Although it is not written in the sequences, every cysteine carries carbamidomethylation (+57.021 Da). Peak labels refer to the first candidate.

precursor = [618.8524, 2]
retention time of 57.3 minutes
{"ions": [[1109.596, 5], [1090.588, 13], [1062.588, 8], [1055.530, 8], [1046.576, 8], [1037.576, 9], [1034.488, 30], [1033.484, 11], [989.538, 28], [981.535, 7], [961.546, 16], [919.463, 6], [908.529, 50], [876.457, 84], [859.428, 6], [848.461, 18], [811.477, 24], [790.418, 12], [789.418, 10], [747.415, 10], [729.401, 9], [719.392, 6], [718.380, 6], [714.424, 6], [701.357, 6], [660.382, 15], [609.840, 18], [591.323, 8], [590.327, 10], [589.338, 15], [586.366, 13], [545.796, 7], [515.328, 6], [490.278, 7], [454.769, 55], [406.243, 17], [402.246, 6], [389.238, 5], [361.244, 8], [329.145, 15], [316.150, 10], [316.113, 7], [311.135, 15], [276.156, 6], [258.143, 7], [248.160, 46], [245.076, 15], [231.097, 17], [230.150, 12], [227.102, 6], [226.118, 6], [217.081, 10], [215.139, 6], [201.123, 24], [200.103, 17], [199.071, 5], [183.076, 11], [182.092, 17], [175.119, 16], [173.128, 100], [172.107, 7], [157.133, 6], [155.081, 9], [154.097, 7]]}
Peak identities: y2+ = 248.160, y3+ = 361.244, b4+ = 490.278, b6+ = 660.382, b7+ = 747.415, b8+ = 876.457, b9+ = 989.538, b10+ = 1090.588, b10++ = 545.796, y2-H2O+ = 230.150, y10-H2O+ = 1062.588, b7-H2O+ = 729.401, b8-NH3+ = 859.428, a8+ = 848.461, a9+ = 961.546, prec-H2O++ = 609.840, internal-VAS = 258.143
Leading candidate: RIGYVASEITK (confidence 99%)
Modifications: none
Chemical formula: C55H93N15O17
Monoisotopic mass: 1235.6874 Da
Precursor error: +2.3 ppm
Protein: Adenylyl-sulfate kinase (sat, Q5LV02)
Position in protein: 454-464
Observed mass: 1235.690 Da
Stretches of unproven order: R1-Y4, V5-A6

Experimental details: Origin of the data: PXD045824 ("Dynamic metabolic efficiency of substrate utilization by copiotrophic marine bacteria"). The study covers Alteromonas macleodii and Ruegeria pomeroyi DSS-3. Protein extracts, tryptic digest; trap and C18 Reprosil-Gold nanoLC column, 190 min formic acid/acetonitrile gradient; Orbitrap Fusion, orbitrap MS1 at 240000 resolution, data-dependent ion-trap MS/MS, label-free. The digest was prepared with trypsin. Acquisition was done on Orbitrap Fusion.